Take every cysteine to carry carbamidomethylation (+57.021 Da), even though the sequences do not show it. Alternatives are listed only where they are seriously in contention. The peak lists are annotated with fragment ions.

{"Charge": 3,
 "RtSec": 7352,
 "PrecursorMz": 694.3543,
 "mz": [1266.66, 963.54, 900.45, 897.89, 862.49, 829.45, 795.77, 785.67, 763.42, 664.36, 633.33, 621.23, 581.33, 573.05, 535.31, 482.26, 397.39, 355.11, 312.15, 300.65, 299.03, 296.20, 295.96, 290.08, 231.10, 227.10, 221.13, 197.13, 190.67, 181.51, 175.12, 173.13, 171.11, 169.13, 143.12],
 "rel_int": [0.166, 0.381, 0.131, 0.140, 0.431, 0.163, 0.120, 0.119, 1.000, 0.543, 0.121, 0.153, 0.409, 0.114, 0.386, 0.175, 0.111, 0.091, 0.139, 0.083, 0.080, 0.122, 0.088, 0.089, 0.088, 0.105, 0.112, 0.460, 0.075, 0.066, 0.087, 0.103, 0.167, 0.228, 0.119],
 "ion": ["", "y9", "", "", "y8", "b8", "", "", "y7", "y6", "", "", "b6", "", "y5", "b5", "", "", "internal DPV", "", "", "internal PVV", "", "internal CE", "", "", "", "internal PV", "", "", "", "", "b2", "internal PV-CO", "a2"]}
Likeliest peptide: VADPVVTFCETVVETSSLK
Assignment confidence: 99%
Modifications: only the fixed ones | Formula: C91H149N21O32S | Calculated monoisotopic mass: 2080.0398 Da | Error: +0.6 ppm | Source protein: 116 kDa U5 small nuclear ribonucleoprotein component (Eftud2, O08810) | Protein's organism: Mus musculus | Observed mass: 2080.041 Da

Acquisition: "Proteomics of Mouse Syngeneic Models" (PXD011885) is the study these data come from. Biological source: Mus musculus. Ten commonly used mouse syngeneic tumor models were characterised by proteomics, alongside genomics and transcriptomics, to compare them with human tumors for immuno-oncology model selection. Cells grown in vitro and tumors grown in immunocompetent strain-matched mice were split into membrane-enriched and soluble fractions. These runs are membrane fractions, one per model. The protease here was trypsin. Run on Q Exactive, fragmented with HCD.